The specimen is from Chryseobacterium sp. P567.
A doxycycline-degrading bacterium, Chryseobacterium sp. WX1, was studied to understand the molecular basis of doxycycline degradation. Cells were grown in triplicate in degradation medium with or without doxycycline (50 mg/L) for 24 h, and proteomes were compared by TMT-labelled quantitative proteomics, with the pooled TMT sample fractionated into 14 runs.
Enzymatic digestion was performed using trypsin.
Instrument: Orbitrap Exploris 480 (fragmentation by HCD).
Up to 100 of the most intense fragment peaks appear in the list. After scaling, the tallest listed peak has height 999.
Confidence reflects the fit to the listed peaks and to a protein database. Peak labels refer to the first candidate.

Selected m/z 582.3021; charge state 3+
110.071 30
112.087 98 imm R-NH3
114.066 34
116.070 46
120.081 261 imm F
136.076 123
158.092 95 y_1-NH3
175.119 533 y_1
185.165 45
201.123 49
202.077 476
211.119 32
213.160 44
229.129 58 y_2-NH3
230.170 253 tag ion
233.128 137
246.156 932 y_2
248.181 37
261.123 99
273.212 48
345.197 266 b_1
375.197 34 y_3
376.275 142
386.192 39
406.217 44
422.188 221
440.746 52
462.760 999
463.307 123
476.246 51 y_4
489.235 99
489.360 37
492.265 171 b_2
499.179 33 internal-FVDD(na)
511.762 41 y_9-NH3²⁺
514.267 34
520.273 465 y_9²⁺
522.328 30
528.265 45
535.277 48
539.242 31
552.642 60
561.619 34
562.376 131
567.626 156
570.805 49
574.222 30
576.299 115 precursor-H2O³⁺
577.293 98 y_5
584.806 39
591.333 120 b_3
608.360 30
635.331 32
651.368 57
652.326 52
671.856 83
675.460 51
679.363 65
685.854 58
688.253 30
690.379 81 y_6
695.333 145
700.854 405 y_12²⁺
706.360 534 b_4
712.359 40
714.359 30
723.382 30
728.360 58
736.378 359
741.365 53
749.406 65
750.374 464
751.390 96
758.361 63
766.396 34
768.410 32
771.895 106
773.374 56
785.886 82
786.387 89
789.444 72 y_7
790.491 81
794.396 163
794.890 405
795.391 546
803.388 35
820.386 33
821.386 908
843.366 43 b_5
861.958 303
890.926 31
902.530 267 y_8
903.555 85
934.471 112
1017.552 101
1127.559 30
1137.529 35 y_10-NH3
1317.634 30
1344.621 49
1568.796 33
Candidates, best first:
1. (tmt)-DFVDDIVLTTEAR, carrying a sodium ion in place of a proton (+21.982 Da) at an undetermined site: very likely